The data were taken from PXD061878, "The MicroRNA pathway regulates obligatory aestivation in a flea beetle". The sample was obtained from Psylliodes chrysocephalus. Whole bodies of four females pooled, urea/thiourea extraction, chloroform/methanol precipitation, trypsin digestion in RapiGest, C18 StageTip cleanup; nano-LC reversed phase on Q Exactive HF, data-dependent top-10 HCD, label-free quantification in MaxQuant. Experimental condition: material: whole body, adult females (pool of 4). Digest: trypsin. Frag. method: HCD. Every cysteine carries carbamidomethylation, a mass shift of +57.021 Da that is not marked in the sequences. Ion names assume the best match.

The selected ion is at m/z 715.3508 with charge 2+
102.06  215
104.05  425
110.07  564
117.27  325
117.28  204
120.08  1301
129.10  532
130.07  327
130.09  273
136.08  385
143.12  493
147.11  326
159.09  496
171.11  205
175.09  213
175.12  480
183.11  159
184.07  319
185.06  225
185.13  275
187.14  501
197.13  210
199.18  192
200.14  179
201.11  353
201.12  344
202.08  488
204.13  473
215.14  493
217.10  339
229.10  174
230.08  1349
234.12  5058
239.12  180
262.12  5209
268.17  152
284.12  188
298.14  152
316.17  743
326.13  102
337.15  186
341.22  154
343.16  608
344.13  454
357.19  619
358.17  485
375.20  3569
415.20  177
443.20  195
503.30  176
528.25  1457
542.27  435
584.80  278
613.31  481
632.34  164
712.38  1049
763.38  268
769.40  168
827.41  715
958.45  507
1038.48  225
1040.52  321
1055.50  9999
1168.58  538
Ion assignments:
1055.50  y9
262.12  b2
234.12  a2
375.20  b3
528.25  y9²⁺
120.08  F immonium
712.38  y6
827.41  y7
357.19  b3-H2O
343.16  int(DVAG)
1168.58  y10
958.45  y8
143.12  int(VA-CO)
358.17  b3-NH3
613.31  y5
175.12  y1
344.13  int(PMD)
542.27  y4
104.05  M immonium
136.08  Y immonium
201.11  int(PM-CO)
584.80  y10²⁺
1038.48  y9-NH3
171.11  int(VA)
443.20  int(PMDV)
229.10  int(PM)
Peptide: NFIPMDVAGFYR
Confidence: confident
Elemental formula: C67H96N16O17S | Calculated monoisotopic mass: 1428.6860 Da | Precursor error: +0.7 ppm | Cleavages seen: 8 of 11 | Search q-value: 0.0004 | Protein's organism: Psylliodes chrysocephalus